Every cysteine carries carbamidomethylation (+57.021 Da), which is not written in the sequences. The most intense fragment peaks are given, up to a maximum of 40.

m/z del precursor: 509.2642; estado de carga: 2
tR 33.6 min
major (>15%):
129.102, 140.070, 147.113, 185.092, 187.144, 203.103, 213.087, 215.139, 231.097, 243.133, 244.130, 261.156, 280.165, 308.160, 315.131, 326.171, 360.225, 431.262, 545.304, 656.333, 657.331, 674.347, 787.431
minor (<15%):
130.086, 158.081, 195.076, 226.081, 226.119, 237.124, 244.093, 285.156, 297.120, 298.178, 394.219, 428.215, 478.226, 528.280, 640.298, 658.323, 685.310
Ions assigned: 147.113 -> y1; 261.156 -> y2; 360.225 -> y3; 431.262 -> y4; 545.304 -> y5; 674.347 -> y6; 787.431 -> y7; 394.219 -> y7^2+; 231.097 -> b2; 129.102 -> y1-18; 130.086 -> y1-17; 244.130 -> y2-17; 528.280 -> y5-17; 656.333 -> y6-18; 213.087 -> b2-18; 326.171 -> b3-18; 640.298 -> b6-18; 203.103 -> a2; 187.144 -> int TI-28; 215.139 -> int TI; 226.081 -> int EN-18; 243.133 -> int IE; 244.093 -> int EN; 285.156 -> int NAV; 297.120 -> int ENA-18; 315.131 -> int ENA; 428.215 -> int IENA
Candidate: ETIENAVNK
Assignment confidence: secure
Modified residues: none | Chemical formula: C42H72N12O17 | Calculated mass: 1016.5138 Da | Precursor error: +0.0 ppm | Bonds covered: 7 of 8 | Protein match: Endoplasmic reticulum chaperone BIP (RvY_10061-1, A0A1D1VBI0) | Position in protein: 596-604 | Species: Ramazzottius varieornatus | Neutral mass: 1016.514 Da | Order not shown by the fragments: E1-T2

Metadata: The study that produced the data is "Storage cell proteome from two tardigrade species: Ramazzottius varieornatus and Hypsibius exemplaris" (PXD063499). The study covers Ramazzottius varieornatus and Hypsibius exemplaris. Proteins were subjected to digestion with trypsin. Setup: Orbitrap Exploris 480, HCD.